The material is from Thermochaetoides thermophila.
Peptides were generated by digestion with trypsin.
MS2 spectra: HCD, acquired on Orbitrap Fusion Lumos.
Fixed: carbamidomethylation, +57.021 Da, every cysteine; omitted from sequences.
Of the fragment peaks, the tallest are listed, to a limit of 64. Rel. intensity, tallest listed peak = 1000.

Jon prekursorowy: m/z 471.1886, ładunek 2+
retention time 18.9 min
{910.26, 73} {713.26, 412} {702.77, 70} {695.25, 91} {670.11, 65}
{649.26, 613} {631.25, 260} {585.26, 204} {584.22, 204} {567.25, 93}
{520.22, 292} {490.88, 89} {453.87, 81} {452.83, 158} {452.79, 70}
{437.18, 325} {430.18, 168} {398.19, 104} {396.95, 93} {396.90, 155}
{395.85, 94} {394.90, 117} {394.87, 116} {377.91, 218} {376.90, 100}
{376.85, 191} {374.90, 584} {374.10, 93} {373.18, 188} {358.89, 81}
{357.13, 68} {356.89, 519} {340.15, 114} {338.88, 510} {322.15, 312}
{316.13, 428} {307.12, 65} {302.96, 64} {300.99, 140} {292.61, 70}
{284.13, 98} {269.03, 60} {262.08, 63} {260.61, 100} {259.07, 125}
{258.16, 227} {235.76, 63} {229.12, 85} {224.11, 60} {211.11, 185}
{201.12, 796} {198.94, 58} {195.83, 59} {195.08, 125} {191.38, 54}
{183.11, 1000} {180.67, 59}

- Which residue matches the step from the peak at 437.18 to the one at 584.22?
  Peak-to-peak difference 147.04; matches methionine (M) with oxidation, residue mass 147.04.

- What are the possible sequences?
  - EVEM[+15.9949]DM[+15.9949]R	0.98

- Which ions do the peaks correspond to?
  322.15 is y2, 437.18 is y3, 584.22 is y4, 292.61 is y4++, 713.26 is y5, 357.13 is y5++, 229.12 is b2, 258.16 is y2-CH4SO, 373.18 is y3-CH4SO, 520.22 is y4-CH4SO, 260.61 is y4-CH4SO++, 649.26 is y5-CH4SO, 695.25 is y5-H2O, 211.11 is b2-H2O, 340.15 is b3-H2O, 201.12 is a2

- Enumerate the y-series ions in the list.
  y2, y3, y4 and y5.

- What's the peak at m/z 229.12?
  That peak, m/z 229.12, is b2: the first 2 residues (EV), charge 1+.

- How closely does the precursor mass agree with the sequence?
  Error -0.4 ppm vs. calculated m/z 471.1888.

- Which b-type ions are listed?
  b2.